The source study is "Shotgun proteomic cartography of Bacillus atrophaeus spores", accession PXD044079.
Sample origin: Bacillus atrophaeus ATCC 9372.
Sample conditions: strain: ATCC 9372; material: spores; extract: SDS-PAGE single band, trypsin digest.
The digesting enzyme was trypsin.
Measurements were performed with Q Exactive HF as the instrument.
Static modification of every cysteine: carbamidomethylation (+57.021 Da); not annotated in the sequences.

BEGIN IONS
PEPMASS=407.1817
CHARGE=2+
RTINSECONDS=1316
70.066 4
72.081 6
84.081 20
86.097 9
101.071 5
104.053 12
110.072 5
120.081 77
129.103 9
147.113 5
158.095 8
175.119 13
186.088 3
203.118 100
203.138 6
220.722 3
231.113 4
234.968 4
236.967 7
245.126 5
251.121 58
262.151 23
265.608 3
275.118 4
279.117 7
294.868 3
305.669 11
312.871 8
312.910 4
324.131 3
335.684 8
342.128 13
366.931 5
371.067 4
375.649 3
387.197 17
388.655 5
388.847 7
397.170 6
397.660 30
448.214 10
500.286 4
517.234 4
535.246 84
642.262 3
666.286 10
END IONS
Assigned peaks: y1 (175.119); y2 (262.151); y4 (448.214); y5 (535.246); y6 (666.286); b2 (279.117); y1-NH3 (158.095); y2-NH3 (245.126); y5-H2O (517.234); a2 (251.121); immonium M (104.053); immonium F (120.081)
Sequence: FMSGESR [0.99]
Formula: C33H52N10O12S | Monoisotopic mass: 812.3487 Da | Mass error: +0.2 ppm | Matched intensity: 49% | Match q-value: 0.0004 | Protein: Iron(III) dicitrate transporter binding lipoprotein (BATR1942_01785, A0ABN3Z772) | Protein positions: 198-204 | Neutral mass: 812.349 Da